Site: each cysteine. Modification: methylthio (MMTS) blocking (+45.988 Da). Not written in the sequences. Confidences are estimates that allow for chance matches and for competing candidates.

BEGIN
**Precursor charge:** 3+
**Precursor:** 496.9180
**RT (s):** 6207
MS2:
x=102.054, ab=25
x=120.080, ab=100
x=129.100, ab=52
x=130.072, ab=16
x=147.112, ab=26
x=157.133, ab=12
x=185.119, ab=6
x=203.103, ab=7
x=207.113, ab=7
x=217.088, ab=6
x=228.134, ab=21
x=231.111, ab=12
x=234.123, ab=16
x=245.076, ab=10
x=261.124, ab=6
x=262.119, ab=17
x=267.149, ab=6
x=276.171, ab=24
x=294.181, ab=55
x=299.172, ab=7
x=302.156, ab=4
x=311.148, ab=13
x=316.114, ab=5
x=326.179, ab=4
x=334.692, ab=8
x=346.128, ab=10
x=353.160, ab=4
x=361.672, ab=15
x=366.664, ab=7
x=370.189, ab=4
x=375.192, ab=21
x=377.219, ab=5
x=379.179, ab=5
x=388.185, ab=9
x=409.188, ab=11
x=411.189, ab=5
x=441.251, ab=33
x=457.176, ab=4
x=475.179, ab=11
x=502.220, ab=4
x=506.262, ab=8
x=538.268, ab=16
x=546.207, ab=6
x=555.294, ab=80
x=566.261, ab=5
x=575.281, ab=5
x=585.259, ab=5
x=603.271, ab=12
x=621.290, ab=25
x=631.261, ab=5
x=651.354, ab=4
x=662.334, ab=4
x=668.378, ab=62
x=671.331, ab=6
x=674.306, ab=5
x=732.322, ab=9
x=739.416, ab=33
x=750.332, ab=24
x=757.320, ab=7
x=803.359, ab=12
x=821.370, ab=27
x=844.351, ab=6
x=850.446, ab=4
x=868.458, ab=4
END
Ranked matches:
1. FKTEDEALNFFK (near certain, 99%)
Mods: none
Monoisotopic mass: 1487.7296 Da
Observed mass: 1487.732 Da
Ion assignments: {"y1": 147.112, "y2": 294.181, "y3": 441.251, "y4": 555.294, "y5": 668.378, "y5++": 334.692, "y6": 739.416, "y7": 868.458, "b2": 276.171, "b3": 377.219, "b4": 506.262, "b5": 621.290, "b5++": 311.148, "b6": 750.332, "b7": 821.370, "b7++": 411.189, "y4-NH3": 538.268, "y5-NH3": 651.354, "y5-NH3++": 326.179, "y7-H2O": 850.446, "y11-H2O++": 662.334, "b6-H2O": 732.322, "b6-H2O++": 366.664, "b7-H2O": 803.359, "int. LN": 228.134, "int. NF-CO": 234.123, "int. ED": 245.076, "int. NF": 262.119, "int. ALN": 299.172, "int. DEA": 316.114, "int. TED": 346.128, "int. NFF": 409.188, "immonium E": 102.054, "immonium F": 120.080}

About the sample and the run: Sample organism: Heligmosomoides polygyrus bakeri. Sample conditions: material: excretory-secretory products; time: L4 stage (6 days post infection). The peptides result from digestion with trypsin. Acquisition instrument: LTQ Orbitrap Elite.